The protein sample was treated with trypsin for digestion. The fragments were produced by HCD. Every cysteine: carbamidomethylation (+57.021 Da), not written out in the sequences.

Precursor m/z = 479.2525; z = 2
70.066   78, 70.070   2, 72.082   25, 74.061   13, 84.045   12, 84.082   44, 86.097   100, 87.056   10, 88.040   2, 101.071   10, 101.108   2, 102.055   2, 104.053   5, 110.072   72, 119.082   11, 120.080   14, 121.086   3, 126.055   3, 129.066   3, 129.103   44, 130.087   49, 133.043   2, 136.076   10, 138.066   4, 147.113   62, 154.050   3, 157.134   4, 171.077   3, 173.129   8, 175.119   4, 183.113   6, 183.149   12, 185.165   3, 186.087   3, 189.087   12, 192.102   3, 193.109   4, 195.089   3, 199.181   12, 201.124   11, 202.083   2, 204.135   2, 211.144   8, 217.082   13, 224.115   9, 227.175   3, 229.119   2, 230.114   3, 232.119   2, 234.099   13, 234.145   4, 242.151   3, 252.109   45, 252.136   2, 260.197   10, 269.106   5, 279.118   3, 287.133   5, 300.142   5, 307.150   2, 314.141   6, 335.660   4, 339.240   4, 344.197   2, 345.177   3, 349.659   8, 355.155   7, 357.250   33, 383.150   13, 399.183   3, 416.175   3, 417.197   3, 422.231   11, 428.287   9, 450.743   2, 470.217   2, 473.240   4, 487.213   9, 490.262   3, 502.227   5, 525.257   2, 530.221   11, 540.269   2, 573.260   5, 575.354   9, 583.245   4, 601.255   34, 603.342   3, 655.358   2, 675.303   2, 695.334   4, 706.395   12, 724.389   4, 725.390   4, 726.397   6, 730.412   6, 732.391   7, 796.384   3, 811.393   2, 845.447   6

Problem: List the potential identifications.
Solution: GGHMFAPLK
Probability correct: 0.99
Not ruled out: none in contention

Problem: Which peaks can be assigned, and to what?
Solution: 70.066 = immonium P | 84.082 = immonium K-17 | 86.097 = immonium L/I | 87.056 = a2 | 101.108 = immonium K | 104.053 = immonium M | 110.072 = immonium H | 120.080 = immonium F | 129.103 = y1-18 | 130.087 = y1-17 | 147.113 = y1 | 183.149 = int(PL-28) | 195.089 = int(GH) | 211.144 = int(PL) | 224.115 = a3 | 234.099 = b3-18 | 252.109 = b3 | 260.197 = y2 | 269.106 = int(HM) | 279.118 = int(MF) | 339.240 = y3-18 | 349.659 = b7(2+) | 355.155 = a4 | 357.250 = y3 | 383.150 = b4 | 416.175 = int(HMF) | 422.231 = y7(2+) | 428.287 = y4 | 450.743 = y8(2+) | 487.213 = int(HMFA) | 502.227 = a5 | 530.221 = b5 | 573.260 = a6 | 575.354 = y5 | 583.245 = b6-18 | 601.255 = b6 | 706.395 = y6 | 811.393 = b8

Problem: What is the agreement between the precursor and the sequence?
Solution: The theoretical value, m/z 479.2524, yields a relative error of +0.3 ppm.

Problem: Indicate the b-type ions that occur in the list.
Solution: b3, b4, b5, b6, b7 and b8.

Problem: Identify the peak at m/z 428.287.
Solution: m/z 428.287 is identified as y4, representing the last 4 residues (APLK), charge 1+.